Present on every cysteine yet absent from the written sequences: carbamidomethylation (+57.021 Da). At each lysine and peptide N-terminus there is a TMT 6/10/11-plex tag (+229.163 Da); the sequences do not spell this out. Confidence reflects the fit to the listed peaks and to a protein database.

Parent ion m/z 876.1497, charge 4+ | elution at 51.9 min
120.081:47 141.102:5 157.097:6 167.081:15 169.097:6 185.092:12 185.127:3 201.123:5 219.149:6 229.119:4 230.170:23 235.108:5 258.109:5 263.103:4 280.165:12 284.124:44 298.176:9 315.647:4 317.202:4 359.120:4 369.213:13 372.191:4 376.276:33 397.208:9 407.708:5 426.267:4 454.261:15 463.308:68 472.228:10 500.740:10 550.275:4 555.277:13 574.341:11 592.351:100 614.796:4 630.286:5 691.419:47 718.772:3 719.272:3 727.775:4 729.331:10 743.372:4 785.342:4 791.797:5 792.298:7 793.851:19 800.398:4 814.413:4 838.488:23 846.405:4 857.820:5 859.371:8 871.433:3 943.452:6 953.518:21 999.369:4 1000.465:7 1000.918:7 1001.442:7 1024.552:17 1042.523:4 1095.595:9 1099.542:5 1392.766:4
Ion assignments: {"376.276": "y1", "463.308": "y2", "592.351": "y3", "691.419": "y4", "838.488": "y5", "953.518": "y6", "1024.552": "y7", "1095.595": "y8", "1392.766": "y11", "317.202": "b1", "630.286": "b3", "315.647": "b3++", "743.372": "b4", "372.191": "b4++", "814.413": "b5", "407.708": "b5++", "943.452": "b6", "472.228": "b6++", "1042.523": "b7", "791.797": "b11++", "574.341": "y3-H2O", "141.102": "PA-CO internal", "157.097": "PS-CO internal", "167.081": "PS-H2O internal", "169.097": "PA internal", "185.092": "PS internal", "185.127": "IA internal", "201.123": "SL internal", "229.119": "EV internal", "235.108": "DF-CO internal", "258.109": "AAD internal", "263.103": "DF internal", "280.165": "LPS-H2O internal", "284.124": "PAD internal", "298.176": "LPS internal", "359.120": "NDE internal", "369.213": "PSLA internal", "397.208": "PADL internal", "555.277": "PSLAAD internal", "120.081": "F immonium", "230.170": "whole tag", "792.298": "b11++ 13C"}
Rank 1: SH(+15.99)CIAEVENDEMPADLPSLAADFVESK + an iron(III) ion in place of three protons (+52.911 Da) (site open) (weak)
Precursor neutral mass: 3500.570 Da

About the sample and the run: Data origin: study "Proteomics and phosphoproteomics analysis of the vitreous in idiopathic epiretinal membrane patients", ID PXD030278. The specimen is from Homo sapiens. The study characterizes the vitreous proteome and phosphoproteome of patients with idiopathic epiretinal membrane, compared with patients with idiopathic macular hole as controls, to find fibrosis-related biomarkers and therapeutic targets. Samples were TMT-labelled and pooled, with parallel reaction monitoring used for verification. Vitreous lysed with protease and phosphatase inhibitors, acetone-precipitated, trypsin-digested, TMT-labelled, high-pH RP fractionated into 9 fractions, IMAC phosphopeptide enrichment; nanoLC-MS/MS on Orbitrap Exploris 480 with FAIMS, DDA HCD. Conditions of this sample: material: vitreous humor. Digested with trypsin. Measured on Orbitrap Exploris 480 (HCD).